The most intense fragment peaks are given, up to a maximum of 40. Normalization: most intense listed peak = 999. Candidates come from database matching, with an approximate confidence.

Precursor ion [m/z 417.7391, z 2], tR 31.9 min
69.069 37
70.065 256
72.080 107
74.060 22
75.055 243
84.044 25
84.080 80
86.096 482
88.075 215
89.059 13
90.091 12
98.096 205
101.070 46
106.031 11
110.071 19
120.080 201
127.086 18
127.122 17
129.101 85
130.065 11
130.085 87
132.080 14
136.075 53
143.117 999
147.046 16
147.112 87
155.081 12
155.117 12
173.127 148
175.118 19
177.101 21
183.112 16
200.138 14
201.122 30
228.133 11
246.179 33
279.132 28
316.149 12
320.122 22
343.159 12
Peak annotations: no ion series assigned
Plausible peptides: not identified

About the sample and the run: Proteolysis was carried out with trypsin. Fragmentation was done with HCD.